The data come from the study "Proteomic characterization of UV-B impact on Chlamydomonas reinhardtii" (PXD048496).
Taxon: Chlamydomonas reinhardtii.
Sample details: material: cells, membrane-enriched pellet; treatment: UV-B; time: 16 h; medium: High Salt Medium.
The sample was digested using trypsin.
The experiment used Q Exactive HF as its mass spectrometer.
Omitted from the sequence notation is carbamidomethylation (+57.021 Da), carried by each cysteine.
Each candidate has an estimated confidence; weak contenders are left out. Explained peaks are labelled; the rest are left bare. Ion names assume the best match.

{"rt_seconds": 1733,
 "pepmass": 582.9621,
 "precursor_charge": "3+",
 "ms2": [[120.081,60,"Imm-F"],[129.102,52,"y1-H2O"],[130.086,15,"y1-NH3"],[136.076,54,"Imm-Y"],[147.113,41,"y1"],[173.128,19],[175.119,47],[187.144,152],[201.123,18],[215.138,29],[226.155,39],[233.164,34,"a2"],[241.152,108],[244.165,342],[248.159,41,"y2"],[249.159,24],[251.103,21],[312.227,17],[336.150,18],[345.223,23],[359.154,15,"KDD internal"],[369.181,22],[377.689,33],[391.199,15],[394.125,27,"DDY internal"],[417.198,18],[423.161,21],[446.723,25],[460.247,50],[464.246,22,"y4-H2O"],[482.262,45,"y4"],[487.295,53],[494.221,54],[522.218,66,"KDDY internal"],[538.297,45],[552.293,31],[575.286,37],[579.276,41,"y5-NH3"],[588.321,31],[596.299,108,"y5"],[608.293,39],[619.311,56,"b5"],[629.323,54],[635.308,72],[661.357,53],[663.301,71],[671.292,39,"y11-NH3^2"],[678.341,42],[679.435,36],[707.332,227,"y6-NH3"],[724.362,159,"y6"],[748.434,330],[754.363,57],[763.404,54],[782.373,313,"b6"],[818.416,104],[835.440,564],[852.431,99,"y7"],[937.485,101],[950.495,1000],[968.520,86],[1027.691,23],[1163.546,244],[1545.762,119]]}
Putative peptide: FIKDDYLQQNSFTK
Estimated confidence: confident, 99%
Next best: none close
Modified residues: none; Chemical formula: C80H119N19O25; Monoisotopic mass: 1745.8625 Da; Precursor mass error: +1.2 ppm; Intensity explained: 26%; Cleavages seen: 8 of 13; Protein match: H(+)-transporting two-sector ATPase (CHLRE_10g461050v5, A8I164); Measured neutral mass: 1745.864 Da; Order taken from the database: F1-D5, S11-F12
Apparently also in the isolation window: TLDSPLYVTR (2+), giving 175.12 y1 | 215.14 b2 | 417.20 b4 | 538.30 y4 | 748.43 y6 | 950.50 y8